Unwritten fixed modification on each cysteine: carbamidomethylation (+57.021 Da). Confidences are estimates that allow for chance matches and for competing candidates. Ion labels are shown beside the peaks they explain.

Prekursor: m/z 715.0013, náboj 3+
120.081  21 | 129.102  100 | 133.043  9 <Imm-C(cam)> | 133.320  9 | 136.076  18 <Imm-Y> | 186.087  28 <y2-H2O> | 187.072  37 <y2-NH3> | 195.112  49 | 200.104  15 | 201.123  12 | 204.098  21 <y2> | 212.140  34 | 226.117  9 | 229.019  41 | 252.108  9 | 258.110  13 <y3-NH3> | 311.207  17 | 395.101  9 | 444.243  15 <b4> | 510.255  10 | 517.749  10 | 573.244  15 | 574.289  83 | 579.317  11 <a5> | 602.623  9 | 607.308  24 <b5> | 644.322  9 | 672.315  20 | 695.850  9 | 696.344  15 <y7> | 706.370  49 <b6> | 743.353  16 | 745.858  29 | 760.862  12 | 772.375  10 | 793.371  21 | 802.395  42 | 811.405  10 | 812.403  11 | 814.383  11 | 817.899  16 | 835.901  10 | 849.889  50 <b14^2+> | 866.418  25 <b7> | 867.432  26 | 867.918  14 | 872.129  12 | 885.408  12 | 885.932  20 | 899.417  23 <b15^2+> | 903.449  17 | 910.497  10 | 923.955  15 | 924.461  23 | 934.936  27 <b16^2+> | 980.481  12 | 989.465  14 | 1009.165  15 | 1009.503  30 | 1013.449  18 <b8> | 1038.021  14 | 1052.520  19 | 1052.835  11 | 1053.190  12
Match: KSDIYVCM[Oxidation]ISYAHNVAAQG
Match confidence: 0.99
Mods: oxidation on M8
Chemical formula: C92H143N25O30S2
Calculated mass: 2141.9874 Da
Error: -2.5 ppm
Backbone bonds with an ion: 10 of 18
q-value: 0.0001
Taxon: Homo sapiens
Precursor neutral mass: 2141.982 Da
Order not fixed by the main ion series: K1-I4, I9-A12, H13-N14, Q18-G19

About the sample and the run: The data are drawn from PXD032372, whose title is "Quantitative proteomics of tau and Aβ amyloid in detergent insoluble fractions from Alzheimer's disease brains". Biological source: Homo sapiens. Conditions of this sample: material: frontal cortex; clinical group: Alzheimer's disease. Digestion was done with Lys-N. MS2 spectra: HCD, acquired on Orbitrap Eclipse.